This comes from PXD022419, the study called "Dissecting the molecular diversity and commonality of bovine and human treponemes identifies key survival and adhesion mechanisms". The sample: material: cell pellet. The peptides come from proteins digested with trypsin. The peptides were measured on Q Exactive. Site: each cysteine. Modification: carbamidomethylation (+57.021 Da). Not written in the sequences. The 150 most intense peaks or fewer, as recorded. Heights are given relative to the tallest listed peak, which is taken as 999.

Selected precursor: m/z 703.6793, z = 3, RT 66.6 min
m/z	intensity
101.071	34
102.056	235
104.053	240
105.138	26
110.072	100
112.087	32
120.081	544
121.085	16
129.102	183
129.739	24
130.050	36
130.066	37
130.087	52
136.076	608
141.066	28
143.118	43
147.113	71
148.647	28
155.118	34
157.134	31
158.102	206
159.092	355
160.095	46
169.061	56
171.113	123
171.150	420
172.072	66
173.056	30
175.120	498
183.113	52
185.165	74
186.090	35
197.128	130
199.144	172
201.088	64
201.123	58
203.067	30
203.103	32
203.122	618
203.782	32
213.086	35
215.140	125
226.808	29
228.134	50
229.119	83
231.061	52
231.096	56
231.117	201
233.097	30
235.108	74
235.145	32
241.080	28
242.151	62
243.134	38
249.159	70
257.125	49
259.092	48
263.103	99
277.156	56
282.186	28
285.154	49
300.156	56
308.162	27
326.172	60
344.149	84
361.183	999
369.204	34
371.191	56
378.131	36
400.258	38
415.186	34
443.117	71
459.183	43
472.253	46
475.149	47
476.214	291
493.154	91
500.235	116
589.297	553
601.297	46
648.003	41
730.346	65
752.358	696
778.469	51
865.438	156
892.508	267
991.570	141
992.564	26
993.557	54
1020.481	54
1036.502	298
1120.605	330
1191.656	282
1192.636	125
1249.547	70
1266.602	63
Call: MVAGLEEITEGNLYIDGER
Match confidence: very high, 99%
Monoisotopic mass: 2108.0096 Da; Matched intensity: 58%; Bonds covered: 12 of 18; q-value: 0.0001; From protein: Putative sugar transporter subunit: ATP-binding component of ABC superfamily transporter (ycjV, A0A0B7H0P6); Position in protein: 49-67; Observed mass: 2108.016 Da; Order not shown by the fragments: M1-V2, A3-L5, T9-E10, G11-N12, G17-E18
Peak identities: 102.056: Imm-E, 104.053: Imm-M, 112.087: Imm-R-NH3, 136.076: Imm-Y, 143.118: internal VA-CO, 171.113: internal VA, 172.072: internal GN, 173.056: internal DG, 175.120: y1, 197.128: internal IT-H2O, 201.123: internal ID-CO, 203.103: internal TE-CO, 203.122: a2, 213.086: internal TE-H2O, 215.140: internal IT, 228.134: internal NL, 229.119: internal ID, 231.096: internal TE, 231.117: b2, 241.080: internal EE-H2O, 242.151: internal AGL, 243.134: internal LE, 249.159: internal LY-CO, 259.092: internal EE, 277.156: internal LY, 285.154: internal GNL, 300.156: internal GLE, 361.183: y3, 371.191: internal AGLE, 459.183: y4-NH3, 472.253: b5, 476.214: y4, 589.297: y5, 601.297: b6, 730.346: b7, 752.358: y6, 865.438: y7, 1036.502: y9, 1249.547: y11-NH3, 1266.602: y11